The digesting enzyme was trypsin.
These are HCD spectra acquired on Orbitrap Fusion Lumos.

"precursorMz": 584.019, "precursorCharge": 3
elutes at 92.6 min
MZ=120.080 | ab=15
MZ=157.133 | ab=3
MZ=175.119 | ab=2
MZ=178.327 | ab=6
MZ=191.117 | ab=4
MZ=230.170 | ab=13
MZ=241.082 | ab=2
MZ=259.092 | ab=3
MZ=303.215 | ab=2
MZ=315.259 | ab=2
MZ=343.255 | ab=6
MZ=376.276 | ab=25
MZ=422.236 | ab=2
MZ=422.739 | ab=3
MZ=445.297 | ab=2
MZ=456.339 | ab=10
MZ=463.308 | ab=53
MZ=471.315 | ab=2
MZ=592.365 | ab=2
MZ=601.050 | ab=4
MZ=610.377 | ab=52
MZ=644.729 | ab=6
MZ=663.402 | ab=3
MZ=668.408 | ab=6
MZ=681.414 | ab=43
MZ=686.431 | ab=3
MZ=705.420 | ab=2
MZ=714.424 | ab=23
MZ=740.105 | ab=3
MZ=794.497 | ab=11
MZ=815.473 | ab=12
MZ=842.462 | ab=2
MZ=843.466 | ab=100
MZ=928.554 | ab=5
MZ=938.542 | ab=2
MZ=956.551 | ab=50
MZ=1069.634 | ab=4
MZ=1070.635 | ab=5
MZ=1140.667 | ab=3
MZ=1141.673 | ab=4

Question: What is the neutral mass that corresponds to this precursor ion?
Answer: 1749.035 Da, from (m/z − 1.00728) × 3.

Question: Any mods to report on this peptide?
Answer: Yes, this peptide carries a TMT 6/10/11-plex tag on the N-terminus and a TMT 6/10/11-plex tag on K11.

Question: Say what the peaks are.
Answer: F immonium (120.08); intact tag (230.17); internal EE-H2O (241.08); internal EE (259.09); a1 (315.26); b1 (343.26); y1 (376.28); y2-H2O (445.30); b2 (456.34); y2 (463.31); y3-H2O (592.37); y3 (610.38); y4-H2O (663.40); y4 (681.41); a4 (686.43); b4 (714.42); y5 (794.50); a5 (815.47); b5 (843.47); a6 (928.55); b6-H2O (938.54); b6 (956.55); b7 (1069.63); b7 M+1 (1070.64); b8 (1140.67)

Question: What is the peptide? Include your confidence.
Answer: (+229.16)-LLEEEIIAFSK(+229.16)
Match probability: 0.99
Next best: -

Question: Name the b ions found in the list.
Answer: b1, b2, b4, b5, b6, b7 and b8.

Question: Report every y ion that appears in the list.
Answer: y1, y2, y3, y4 and y5.

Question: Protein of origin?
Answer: Septin-10 (SEPTIN10, Q9P0V9), residues 412 to 422.